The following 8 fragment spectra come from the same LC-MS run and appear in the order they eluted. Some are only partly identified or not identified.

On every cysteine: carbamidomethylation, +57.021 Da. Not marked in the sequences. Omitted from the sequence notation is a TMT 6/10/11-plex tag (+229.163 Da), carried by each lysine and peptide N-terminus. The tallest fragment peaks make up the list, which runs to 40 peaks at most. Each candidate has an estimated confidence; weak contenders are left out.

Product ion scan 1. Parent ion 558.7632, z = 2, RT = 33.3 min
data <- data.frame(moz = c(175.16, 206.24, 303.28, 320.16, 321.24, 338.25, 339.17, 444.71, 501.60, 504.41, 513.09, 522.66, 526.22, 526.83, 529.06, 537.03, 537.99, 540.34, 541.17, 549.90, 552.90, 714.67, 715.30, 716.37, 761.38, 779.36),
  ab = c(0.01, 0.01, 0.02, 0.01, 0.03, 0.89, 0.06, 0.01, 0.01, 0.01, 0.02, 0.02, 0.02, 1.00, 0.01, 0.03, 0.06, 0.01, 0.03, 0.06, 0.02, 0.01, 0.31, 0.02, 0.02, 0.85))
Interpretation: EGM(+15.99)TDYR
Match confidence: high, 85%
Next best: something unlisted - very low, 15%
PTMs: oxidation on M3; Explained intensity: 52%; Cleavages seen: 2 of 6
Matched peaks: 338.25: y2 | 779.36: b5 | 549.90: precursor-H2O++ | 321.24: y2-NH3 | 761.38: b5-H2O | 175.16: y1

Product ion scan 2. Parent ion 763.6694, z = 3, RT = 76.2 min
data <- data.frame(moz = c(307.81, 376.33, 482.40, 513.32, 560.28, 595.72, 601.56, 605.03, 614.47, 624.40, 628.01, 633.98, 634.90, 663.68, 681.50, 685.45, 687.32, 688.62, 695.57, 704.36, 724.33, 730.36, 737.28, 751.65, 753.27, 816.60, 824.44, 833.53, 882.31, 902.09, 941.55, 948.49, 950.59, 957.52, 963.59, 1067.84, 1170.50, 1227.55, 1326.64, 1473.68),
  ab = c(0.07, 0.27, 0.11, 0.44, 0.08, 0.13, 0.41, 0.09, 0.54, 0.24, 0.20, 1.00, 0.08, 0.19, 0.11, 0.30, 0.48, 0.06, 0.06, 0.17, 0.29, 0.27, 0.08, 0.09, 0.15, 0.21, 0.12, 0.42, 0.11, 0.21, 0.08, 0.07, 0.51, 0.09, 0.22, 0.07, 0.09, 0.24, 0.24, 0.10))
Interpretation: AAGAGDEEMEGGGENAEFYR
Match confidence: low, 60%
Next best: something unlisted - low, 40%
Matched peaks: 614.47: y4 | 950.59: y18-H2O++ | 685.45: y5 | 624.40: b11++ | 595.72: b10++ | 482.40: b4-H2O | 681.50: b13++ | 737.28: b14-H2O++ or b14-NH3++ | 307.81: y4++

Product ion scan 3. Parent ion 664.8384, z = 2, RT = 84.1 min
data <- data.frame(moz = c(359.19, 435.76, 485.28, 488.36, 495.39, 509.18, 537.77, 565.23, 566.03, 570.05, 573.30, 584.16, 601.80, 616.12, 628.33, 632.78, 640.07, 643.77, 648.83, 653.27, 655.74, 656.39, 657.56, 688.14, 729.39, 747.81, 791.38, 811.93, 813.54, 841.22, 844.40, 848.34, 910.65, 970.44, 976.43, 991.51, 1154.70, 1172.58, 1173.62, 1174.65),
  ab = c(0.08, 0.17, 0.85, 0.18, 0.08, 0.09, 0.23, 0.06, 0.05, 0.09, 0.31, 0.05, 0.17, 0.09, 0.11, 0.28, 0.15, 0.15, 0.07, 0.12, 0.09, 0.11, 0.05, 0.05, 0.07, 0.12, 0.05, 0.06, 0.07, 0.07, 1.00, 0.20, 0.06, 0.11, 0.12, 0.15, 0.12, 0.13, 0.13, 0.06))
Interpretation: EEQLDFYR
Match confidence: very high, 99%
PTMs: only the fixed ones; Explained intensity: 43%; Cleavages seen: 6 of 7
Matched peaks: 844.40: b5 | 485.28: y3 | 488.36: b2 | 991.51: b6 | 1154.70: b7 | 970.44: y7 | 655.74: precursor-H2O++ | 359.19: b1 | 729.39: b4

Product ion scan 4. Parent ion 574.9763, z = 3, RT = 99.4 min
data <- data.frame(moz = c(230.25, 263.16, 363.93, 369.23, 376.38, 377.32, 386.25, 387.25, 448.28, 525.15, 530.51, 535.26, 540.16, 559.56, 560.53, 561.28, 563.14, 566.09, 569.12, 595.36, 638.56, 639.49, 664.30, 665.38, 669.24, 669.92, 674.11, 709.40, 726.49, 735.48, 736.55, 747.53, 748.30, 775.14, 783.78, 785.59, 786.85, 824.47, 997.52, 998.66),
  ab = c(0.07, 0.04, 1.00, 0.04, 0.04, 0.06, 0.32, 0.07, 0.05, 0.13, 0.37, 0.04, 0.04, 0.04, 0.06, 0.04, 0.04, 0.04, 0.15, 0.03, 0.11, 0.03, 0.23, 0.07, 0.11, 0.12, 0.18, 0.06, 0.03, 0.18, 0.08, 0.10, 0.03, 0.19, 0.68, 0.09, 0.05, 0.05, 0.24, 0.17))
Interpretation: FASEAFDALRPGGR
Match confidence: very high, 99%
PTMs: only the fixed ones; Explained intensity: 68%; Cleavages seen: 8 of 13
Matched peaks: 363.93: y7++ | 530.51: y10++ | 386.25: y4 | 997.52: b7 | 664.30: b4 | 775.14: b13++ | 735.48: b5 | 674.11: y13++ | 998.66: b7 13C | 569.12: precursor-H2O+++ | 669.24: b10++ | 638.56: y12++ | 736.55: b5 13C | 387.25: y4 13C | 665.38: b4 13C | 377.32: b1 | 824.47: y8-NH3 | 448.28: b2 | 535.26: b3 | 369.23: y4-NH3 | 726.49: y7

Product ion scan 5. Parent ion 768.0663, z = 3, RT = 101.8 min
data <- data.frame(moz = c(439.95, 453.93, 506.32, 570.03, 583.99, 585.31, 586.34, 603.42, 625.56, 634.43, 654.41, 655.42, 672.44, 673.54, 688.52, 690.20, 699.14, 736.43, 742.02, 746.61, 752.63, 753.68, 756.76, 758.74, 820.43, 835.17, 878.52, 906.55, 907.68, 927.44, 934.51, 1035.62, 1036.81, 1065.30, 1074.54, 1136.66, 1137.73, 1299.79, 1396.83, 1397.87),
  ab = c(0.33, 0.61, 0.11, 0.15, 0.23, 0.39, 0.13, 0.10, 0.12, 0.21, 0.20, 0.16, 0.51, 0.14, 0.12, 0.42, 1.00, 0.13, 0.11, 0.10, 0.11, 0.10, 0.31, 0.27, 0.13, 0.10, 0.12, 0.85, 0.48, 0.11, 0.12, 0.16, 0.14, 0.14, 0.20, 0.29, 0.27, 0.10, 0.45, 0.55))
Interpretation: IIESPHPYTTNWQTMVR
Match confidence: very high, 99%
PTMs: only the fixed ones; Explained intensity: 64%; Cleavages seen: 10 of 16
Matched peaks: 699.14: y11++ | 906.55: b6 | 453.93: b6++ | 672.44: b4 | 907.68: b6 13C | 1396.83: y11 | 585.31: b3 | 1136.66: y9 | 583.99: b8++ | 634.43: y5 | 654.41: b4-H2O or y16+++ | 1035.62: y8 | 673.54: b4 13C | 586.34: b3 13C | 820.43: y6 | 878.52: a6 | 625.56: b9-H2O++ | 934.51: y7 | 742.02: b11++ | 506.32: y4 | 1299.79: y10 | 835.17: b12++

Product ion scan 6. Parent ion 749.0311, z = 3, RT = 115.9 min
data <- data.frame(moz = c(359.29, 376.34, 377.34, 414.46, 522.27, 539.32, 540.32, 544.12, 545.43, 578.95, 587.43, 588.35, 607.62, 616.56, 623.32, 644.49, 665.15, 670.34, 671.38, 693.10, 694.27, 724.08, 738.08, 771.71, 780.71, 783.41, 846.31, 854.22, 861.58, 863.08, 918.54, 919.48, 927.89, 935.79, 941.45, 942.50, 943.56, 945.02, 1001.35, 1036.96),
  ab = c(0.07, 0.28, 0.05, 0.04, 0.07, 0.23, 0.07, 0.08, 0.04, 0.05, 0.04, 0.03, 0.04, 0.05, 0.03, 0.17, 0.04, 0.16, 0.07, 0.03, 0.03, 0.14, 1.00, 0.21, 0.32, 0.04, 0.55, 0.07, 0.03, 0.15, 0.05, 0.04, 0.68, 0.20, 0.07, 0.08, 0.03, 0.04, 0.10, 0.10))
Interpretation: IAMVGCGPASMSCATYLAR
Match confidence: high, 90%
PTMs: only the fixed ones; Explained intensity: 12%; Cleavages seen: 11 of 18
Matched peaks: 644.49: b4 | 544.12: b9++ | 522.27: y4 | 941.45: y8 | 359.29: y3 | 918.54: b7 | 587.43: b10++ | 545.43: b3 | 861.58: b6 | 694.27: y6 | 623.32: y5

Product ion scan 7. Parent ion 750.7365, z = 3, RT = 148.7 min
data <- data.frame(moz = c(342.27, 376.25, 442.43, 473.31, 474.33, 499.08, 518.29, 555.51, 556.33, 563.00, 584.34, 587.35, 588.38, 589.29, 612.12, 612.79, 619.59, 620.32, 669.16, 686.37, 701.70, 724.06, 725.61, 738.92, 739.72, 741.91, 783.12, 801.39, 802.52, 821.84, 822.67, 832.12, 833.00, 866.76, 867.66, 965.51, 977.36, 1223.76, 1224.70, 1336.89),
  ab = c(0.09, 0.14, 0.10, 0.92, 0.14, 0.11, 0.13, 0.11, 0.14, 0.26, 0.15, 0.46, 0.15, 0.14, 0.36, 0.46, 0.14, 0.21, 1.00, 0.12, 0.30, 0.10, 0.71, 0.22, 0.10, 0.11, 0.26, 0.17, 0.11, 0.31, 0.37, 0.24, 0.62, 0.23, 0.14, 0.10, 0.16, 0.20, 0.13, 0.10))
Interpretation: M(+15.99)CDDPIFVIIDVNPK
Match confidence: very high, 99%
PTMs: oxidation on M1; Explained intensity: 50%; Cleavages seen: 9 of 14
Matched peaks: 669.16: b9++ | 473.31: y2 | 725.61: b10++ | 587.35: y3 | 612.12: b8++ | 563.00: b7++ | 783.12: b11++ | 801.39: y5 | 977.36: b6 | 588.38: y3 13C | 474.33: y2 13C | 376.25: y1 | 686.37: y4 | 802.52: y5 13C

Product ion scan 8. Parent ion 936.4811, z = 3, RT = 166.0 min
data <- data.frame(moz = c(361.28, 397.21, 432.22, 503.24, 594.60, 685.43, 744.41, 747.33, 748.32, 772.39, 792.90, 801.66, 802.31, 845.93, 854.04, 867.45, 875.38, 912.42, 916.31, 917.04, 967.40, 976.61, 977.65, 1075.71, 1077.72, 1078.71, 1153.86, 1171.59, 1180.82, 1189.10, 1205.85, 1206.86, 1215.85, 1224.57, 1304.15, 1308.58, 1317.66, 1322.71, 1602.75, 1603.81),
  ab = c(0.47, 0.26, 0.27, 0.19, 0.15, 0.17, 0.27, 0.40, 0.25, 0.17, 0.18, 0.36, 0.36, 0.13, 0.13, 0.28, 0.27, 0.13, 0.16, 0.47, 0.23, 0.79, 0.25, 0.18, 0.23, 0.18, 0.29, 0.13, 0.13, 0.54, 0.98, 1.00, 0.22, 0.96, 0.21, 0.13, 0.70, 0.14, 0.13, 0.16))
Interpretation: LTQLSGTFQPLADMVTQDEAAWR
Match confidence: very high, 99%
PTMs: only the fixed ones; Explained intensity: 70%; Cleavages seen: 13 of 22
Matched peaks: 1206.86: y10 | 1205.85: b9 | 1224.57: b21++ | 976.61: y8 | 1317.66: b22++ | 361.28: y2 | 747.33: y6 | 801.66: b13++ | 802.31: y14++ | 867.45: b14++ | 875.38: y7 | 432.22: y3 | 748.32: y6 13C | 977.65: y8 13C | 967.40: b16++ | 1077.72: b8 | 503.24: y4 | 1075.71: y9 | 1078.71: b8 13C | 685.43: b4 | 772.39: b5 | 1602.75: y14

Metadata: The sample is from Paratrimastix pyriformis. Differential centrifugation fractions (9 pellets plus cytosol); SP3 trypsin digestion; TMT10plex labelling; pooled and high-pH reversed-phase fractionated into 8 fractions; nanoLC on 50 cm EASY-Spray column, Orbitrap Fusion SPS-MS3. Conditions of this sample: material: cells; tmt channels: differential centrifugation subcellular fractions (LOPIT). The proteins had been digested by trypsin. How were the spectra acquired? On Orbitrap Fusion, using CID. Low-resolution MS/MS; allow 0.5 m/z on fragment masses.